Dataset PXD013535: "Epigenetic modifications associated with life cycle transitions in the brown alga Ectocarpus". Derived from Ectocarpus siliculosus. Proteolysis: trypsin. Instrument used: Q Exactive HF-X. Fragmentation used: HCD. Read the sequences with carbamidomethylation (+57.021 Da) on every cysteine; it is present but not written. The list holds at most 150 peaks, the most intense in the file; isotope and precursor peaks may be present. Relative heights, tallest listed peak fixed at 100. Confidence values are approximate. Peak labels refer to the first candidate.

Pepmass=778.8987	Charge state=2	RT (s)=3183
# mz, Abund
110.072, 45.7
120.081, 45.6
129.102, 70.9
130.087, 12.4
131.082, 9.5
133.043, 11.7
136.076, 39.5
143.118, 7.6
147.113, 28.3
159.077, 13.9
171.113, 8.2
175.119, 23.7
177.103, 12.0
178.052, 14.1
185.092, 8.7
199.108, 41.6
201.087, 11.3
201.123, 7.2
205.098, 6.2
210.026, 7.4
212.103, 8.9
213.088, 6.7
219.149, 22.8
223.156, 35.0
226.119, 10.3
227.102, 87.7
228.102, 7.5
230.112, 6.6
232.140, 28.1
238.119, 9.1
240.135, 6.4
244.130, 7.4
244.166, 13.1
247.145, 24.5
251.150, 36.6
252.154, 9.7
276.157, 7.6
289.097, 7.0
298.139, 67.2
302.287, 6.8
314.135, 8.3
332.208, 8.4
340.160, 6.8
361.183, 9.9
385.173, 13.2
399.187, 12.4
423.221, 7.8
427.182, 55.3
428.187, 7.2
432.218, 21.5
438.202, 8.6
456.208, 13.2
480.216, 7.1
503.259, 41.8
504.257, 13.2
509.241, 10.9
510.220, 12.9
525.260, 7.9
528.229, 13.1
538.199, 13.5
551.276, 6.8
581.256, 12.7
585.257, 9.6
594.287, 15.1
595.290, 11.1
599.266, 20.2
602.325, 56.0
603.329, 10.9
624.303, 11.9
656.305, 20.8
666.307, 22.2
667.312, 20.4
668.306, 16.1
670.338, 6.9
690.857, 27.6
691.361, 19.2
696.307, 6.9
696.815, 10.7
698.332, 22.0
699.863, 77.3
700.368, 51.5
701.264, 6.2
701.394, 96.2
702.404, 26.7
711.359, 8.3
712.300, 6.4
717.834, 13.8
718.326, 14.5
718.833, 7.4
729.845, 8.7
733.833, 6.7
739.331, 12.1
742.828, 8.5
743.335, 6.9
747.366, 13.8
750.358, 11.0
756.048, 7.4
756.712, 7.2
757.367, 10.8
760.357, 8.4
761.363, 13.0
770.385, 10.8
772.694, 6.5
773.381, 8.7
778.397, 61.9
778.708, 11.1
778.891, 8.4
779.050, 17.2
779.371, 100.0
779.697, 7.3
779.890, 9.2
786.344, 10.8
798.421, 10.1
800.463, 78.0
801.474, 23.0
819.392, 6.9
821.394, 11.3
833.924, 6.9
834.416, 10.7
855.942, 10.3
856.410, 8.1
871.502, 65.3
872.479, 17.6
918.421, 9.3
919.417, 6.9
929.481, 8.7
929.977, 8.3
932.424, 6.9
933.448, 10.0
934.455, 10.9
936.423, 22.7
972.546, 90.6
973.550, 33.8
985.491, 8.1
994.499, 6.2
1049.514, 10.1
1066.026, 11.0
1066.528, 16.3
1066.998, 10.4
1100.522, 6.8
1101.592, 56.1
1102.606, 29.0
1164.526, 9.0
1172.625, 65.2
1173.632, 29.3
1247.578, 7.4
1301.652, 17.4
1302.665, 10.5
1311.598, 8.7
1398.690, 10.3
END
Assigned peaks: 175.119: y1 +R, 232.140: y2 +G, 361.183: y3 +E, 432.218: y4 +A, 503.259: y5 +A, 602.325: y6 +V, 701.394: y7 +V, 800.463: y8 +V, 871.502: y9 +A, 972.546: y10 +T, 1101.592: y11 +E, 1172.625: y12 +A, 699.863: y14(2+) +PE, 159.077: b2 +AS, 385.173: b4 +PE, 456.208: b5 +A, 585.257: b6 +E, 856.410: b9 +TAV, 690.857: y14-H2O(2+), 238.119: b3-H2O, 438.202: b5-H2O, 739.331: b8-H2O, 131.082: a2, 770.385: p-NH3(2+), 298.139: internal PEA, 314.135: internal SPE, 427.182: internal PEAE, 528.229: internal PEAET, 599.266: internal PEAETA, 428.187: internal PEAE M+1, 504.257: y5 M+1, 603.329: y6 M+1, 691.361: y14-H2O(2+) M+1, 700.368: y14(2+) M+1, 702.404: y7 M+1, 801.474: y8 M+1, 973.550: y10 M+1, 1173.632: y12 M+1
Candidates, best first:
  ASPEAETAVVVAAEGR - 99%
Mods: none
Formula: C65H109N19O25
Monoisotopic mass: 1555.7842 Da
Error: -0.9 ppm
Bonds covered: 13 of 15
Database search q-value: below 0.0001
Observed mass: 1555.783 Da
Residues whose order the peaks leave open: A1-S2, P3-E4